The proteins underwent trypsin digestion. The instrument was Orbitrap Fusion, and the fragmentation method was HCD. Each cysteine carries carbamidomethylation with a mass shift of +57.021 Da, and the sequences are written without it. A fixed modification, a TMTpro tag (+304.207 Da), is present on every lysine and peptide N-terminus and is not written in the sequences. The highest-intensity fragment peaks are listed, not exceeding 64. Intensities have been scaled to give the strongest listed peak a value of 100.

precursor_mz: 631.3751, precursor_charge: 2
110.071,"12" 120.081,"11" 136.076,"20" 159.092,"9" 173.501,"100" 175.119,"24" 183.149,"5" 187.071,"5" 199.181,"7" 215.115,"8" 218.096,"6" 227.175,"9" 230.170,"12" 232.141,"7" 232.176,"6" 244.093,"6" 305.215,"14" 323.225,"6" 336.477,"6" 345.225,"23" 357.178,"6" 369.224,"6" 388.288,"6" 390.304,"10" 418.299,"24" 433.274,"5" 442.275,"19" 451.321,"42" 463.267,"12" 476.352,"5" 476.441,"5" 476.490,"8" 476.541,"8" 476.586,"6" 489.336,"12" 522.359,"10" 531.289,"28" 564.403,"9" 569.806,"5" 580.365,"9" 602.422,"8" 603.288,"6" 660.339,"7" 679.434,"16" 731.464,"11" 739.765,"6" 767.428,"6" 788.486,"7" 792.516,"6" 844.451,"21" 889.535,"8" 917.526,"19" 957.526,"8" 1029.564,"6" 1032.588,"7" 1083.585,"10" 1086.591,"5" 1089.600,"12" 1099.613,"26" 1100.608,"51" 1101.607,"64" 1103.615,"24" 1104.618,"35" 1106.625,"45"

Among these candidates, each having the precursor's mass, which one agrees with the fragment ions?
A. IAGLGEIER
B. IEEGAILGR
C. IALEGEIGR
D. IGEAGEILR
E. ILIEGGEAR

Best fit: C

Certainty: 0.99
Fragment assignments:
175.119 → y1
215.115 → y2-NH3
232.141 → y2
305.215 → whole tag
345.225 → y3
357.178 → internal-GEIG
390.304 → a1
418.299 → b1
489.336 → b2
531.289 → y5
602.422 → b3
660.339 → y6
731.464 → b4
788.486 → b5
844.451 → y8
889.535 → a6
917.526 → b6